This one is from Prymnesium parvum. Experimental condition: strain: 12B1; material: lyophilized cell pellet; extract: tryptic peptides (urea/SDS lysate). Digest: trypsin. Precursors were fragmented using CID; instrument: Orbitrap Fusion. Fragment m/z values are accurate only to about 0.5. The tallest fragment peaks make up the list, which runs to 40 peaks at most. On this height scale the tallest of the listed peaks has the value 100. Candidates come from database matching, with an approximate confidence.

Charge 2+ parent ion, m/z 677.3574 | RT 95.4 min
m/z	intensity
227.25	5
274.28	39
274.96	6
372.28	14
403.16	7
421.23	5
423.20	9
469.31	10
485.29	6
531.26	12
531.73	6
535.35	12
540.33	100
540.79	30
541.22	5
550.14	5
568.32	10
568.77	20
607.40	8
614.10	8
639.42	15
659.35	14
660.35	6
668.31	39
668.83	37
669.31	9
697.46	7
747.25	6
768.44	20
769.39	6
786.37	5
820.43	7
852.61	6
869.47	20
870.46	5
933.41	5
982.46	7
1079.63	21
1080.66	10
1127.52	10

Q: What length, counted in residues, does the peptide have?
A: Length: 12 residues.

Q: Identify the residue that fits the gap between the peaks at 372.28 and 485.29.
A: Gap: 113.01 | Match: leucine or isoleucine (L/I) | Residue mass: 113.08

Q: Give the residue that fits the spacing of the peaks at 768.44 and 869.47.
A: A residue mass of 101.05, that of threonine (T), matches the observed gap of 101.03.

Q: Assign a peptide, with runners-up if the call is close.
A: (fo)-VFPLTEAVQGHK (0.85)

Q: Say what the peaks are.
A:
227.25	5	unassigned
274.28	39	unassigned
274.96	6	unassigned
372.28	14	b3
403.16	7	unassigned
421.23	5	unassigned
423.20	9	unassigned
469.31	10	y4
485.29	6	b4
531.26	12	unassigned
531.73	6	unassigned
535.35	12	unassigned
540.33	100	y10++
540.79	30	unassigned
541.22	5	unassigned
550.14	5	unassigned
568.32	10	y5 or b5-H2O
568.77	20	unassigned
607.40	8	unassigned
614.10	8	y11++
639.42	15	y6
659.35	14	unassigned
660.35	6	unassigned
668.31	39	p-H2O++
668.83	37	unassigned
669.31	9	unassigned
697.46	7	b6-H2O
747.25	6	unassigned
768.44	20	y7
769.39	6	y7 M+1
786.37	5	b7
820.43	7	unassigned
852.61	6	y8-NH3
869.47	20	y8
870.46	5	y8 M+1
933.41	5	unassigned
982.46	7	y9
1079.63	21	y10
1080.66	10	y10 M+1
1127.52	10	unassigned

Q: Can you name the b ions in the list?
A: b3, b4 and b7.

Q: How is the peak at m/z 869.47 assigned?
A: mz=869.47; ion=y8; description=the last 8 residues (TEAVQGHK), charge 1+

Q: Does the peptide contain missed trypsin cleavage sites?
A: Count: 0.